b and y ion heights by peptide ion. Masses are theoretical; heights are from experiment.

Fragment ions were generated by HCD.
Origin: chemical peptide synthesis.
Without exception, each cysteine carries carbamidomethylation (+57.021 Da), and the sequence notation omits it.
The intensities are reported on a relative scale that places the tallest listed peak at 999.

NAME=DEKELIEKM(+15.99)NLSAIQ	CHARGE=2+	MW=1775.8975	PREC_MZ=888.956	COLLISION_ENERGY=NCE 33
m/e | Relative intensity | assignment
----- | ----- | -----
147.076 | 999 | y1
245.077 | 93 | b2
260.160 | 466 | y2
331.198 | 23 | y3
373.172 | 109 | b3
418.230 | 37 | y4
502.214 | 386 | b4
615.298 | 395 | b5
623.803 | 93 | b10++
680.345 | 66 | b11++
723.861 | 61 | b12++
728.383 | 313 | b6
759.379 | 140 | b13++
815.921 | 33 | b14++
857.425 | 128 | b7
920.487 | 47 | y8
985.520 | 75 | b8
1049.530 | 60 | y9
1246.598 | 36 | b10
1517.752 | 22 | b13

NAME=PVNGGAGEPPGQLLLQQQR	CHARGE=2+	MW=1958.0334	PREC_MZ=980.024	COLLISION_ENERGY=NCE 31
m/e | Relative intensity | assignment
----- | ----- | -----
175.119 | 48 | y1
197.128 | 67 | b2
303.178 | 33 | y2
311.171 | 142 | b3
368.193 | 33 | b4
431.236 | 65 | y3
496.251 | 58 | b6
559.295 | 104 | y4
639.370 | 448 | y11++
672.379 | 74 | y5
682.315 | 198 | b8
779.368 | 44 | b9
785.463 | 56 | y6
898.547 | 45 | y7
1083.627 | 37 | y9
1180.680 | 103 | y10
1277.732 | 999 | y11
1406.775 | 44 | y12
1463.797 | 120 | y13
1534.834 | 42 | y14
1648.877 | 33 | y16

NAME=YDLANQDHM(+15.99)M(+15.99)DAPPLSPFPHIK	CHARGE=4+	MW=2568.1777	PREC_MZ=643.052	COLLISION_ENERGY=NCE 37
m/e | Relative intensity | assignment
----- | ----- | -----
147.113 | 170 | y1
260.197 | 169 | y2
279.098 | 557 | b2
369.719 | 158 | y6++
392.182 | 198 | b3
397.256 | 196 | y3
413.235 | 70 | y7++
463.219 | 50 | b4
494.309 | 999 | y4
518.303 | 28 | y9++
552.724 | 20 | b9++
566.829 | 104 | y10++
577.262 | 25 | b5
641.377 | 160 | y5
683.756 | 245 | b11++
719.274 | 89 | b12++
738.430 | 473 | y6
825.462 | 323 | y7
938.546 | 79 | y8
1035.599 | 199 | y9
1132.651 | 82 | y10
1437.541 | 43 | b12

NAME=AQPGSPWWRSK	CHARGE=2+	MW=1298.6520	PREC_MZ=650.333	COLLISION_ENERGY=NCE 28
m/e | Relative intensity | assignment
----- | ----- | -----
147.113 | 9 | y1
200.103 | 185 | b2
234.145 | 9 | y2
390.246 | 9 | y3
430.232 | 20 | y6++
441.209 | 16 | b5
473.748 | 21 | y7++
502.259 | 10 | y8++
550.785 | 999 | y9++
576.325 | 16 | y4
577.281 | 3 | b10++
614.815 | 3 | y10++
762.405 | 8 | y5
859.457 | 119 | y6
946.489 | 21 | y7
1003.511 | 35 | y8
1066.522 | 2 | b9
1100.564 | 464 | y9

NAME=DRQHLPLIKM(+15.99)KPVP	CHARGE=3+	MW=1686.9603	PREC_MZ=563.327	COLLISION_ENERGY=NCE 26
m/e | Relative intensity | assignment
----- | ----- | -----
116.071 | 900 | y1
269.130 | 117 | b4++
325.672 | 492 | b5++
358.212 | 34 | y6++
374.198 | 93 | b6++
414.754 | 27 | y7++
430.741 | 207 | b7++
487.283 | 95 | b8++
519.823 | 522 | y9++
537.253 | 404 | b4
551.330 | 77 | b9++
576.365 | 33 | y10++
587.322 | 42 | y5
650.337 | 709 | b5
688.895 | 155 | b11++
715.417 | 101 | y6
786.956 | 999 | b13++
786.974 | 999 | y13++
828.501 | 49 | y7
973.558 | 56 | b8
1038.638 | 124 | y9

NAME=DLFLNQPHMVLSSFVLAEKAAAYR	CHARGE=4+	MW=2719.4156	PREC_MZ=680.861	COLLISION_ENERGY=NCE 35
m/e | Relative intensity | assignment
----- | ----- | -----
175.119 | 283 | y1
229.118 | 999 | b2
270.149 | 12 | y7+++
338.182 | 57 | y2
340.198 | 140 | y6++
376.187 | 310 | b3
404.719 | 82 | y7++
409.219 | 94 | y3
440.238 | 178 | y8++
480.257 | 221 | y4
489.271 | 25 | b4
496.780 | 261 | y9++
546.314 | 97 | y10++
551.294 | 489 | y5
619.848 | 81 | y11++
631.673 | 152 | y17+++
654.842 | 21 | b11++
663.364 | 74 | y12++
664.024 | 355 | y18+++
679.389 | 285 | y6
706.880 | 93 | y13++
731.372 | 11 | b6
744.725 | 238 | y20+++
763.422 | 154 | y14++
782.419 | 320 | y21+++
808.431 | 309 | y7
812.956 | 126 | y15++
815.408 | 14 | b14++
831.442 | 349 | y22+++
878.477 | 127 | y16++
879.468 | 430 | y8
947.006 | 70 | y17++
992.552 | 230 | y9
995.533 | 343 | y18++
1091.621 | 60 | y10
1116.583 | 17 | y20++
1238.689 | 74 | y11

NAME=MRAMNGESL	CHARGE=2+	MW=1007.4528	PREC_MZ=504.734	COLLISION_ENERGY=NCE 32
m/e | Relative intensity | assignment
----- | ----- | -----
132.102 | 464 | y1
219.134 | 785 | y2
359.186 | 58 | b3
490.226 | 67 | b4
604.269 | 189 | b5
661.291 | 343 | b6
790.333 | 999 | b7
877.365 | 285 | b8